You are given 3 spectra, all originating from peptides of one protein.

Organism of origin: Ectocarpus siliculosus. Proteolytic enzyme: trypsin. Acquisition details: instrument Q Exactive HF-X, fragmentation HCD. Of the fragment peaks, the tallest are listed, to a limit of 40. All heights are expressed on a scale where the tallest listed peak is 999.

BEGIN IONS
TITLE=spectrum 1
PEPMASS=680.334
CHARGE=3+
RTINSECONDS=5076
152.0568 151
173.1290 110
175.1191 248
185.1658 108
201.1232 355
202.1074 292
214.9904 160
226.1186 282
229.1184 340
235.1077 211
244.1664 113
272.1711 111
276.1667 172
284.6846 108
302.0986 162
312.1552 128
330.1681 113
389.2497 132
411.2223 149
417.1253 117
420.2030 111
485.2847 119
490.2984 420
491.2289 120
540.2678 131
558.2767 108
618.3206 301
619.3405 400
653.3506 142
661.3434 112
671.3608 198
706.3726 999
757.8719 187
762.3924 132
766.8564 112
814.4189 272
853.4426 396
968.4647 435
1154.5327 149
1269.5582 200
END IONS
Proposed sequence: VEIESLVDGEDFSETLTR [99%]
Assignments:
| m/z | ion |
|---|---|
| 175.1191 | y1 |
| 201.1232 | a2 |
| 229.1184 | b2 |
| 235.1077 | internal-FS |
| 276.1667 | y2 |
| 302.0986 | internal-DGE |
| 312.1552 | internal-IES-18 |
| 330.1681 | internal-IES |
| 389.2497 | y3 |
| 417.1253 | internal-DGED |
| 490.2984 | y4 |
| 540.2678 | b5-18 |
| 558.2767 | b5 |
| 619.3405 | y5 |
| 653.3506 | b6-18 |
| 671.3608 | b6 |
| 706.3726 | y6 |
| 853.4426 | y7 |
| 968.4647 | y8 |
| 1154.5327 | y10 |
| 1269.5582 | y11 |

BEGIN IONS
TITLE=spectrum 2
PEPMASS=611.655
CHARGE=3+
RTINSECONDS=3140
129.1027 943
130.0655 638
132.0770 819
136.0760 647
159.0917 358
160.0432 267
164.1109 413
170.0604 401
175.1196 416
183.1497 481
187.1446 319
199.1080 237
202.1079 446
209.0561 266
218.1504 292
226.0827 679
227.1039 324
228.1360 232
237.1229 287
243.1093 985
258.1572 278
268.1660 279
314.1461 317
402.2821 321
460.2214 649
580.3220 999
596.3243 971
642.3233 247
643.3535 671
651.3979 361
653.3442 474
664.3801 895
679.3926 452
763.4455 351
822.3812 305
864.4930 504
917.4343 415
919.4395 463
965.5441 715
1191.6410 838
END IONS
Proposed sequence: NQATINPETTVFDVKR [99%]
Assignments:
| m/z | ion |
|---|---|
| 175.1196 | y1 |
| 226.0827 | b2-17 |
| 243.1093 | b2 |
| 314.1461 | b3 |
| 402.2821 | y3 |
| 596.3243 | y10(2+) |
| 642.3233 | b6 |
| 653.3442 | y11(2+) |
| 664.3801 | y5 |
| 763.4455 | y6 |
| 864.4930 | y7 |
| 965.5441 | y8 |
| 1191.6410 | y10 |

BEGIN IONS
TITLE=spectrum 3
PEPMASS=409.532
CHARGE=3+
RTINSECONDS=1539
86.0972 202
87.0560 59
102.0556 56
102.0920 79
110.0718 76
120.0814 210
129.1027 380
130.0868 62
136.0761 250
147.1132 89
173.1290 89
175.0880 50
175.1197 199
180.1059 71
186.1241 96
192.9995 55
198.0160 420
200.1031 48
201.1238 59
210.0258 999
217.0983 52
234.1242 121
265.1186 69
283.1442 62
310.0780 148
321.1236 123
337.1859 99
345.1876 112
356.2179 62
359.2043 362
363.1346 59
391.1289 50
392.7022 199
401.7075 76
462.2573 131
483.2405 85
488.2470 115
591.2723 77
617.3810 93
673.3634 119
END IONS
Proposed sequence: NFYEGKEPSR [99%]
Assignments:
| m/z | ion |
|---|---|
| 87.0560 | a1 |
| 102.0556 | imm(E) |
| 120.0814 | imm(F) |
| 136.0761 | imm(Y) |
| 175.1197 | y1 |
| 180.1059 | y3(2+) |
| 234.1242 | a2 |
| 337.1859 | y6(2+) |
| 359.2043 | y3 |
| 392.7022 | y7-18(2+) |
| 401.7075 | y7(2+) |
| 483.2405 | y8(2+) |
| 488.2470 | y4 |
| 673.3634 | y6 |

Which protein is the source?
Molecular chaperones GRP78/BiP/KAR2, HSP70 superfamily (HSP, D7FQC8).

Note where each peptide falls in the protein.
NQATINPETTVFDVKR (84-99), VEIESLVDGEDFSETLTR (307-324), NFYEGKEPSR (377-386).

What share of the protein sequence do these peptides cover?
They cover 44 of 657 residues (7%).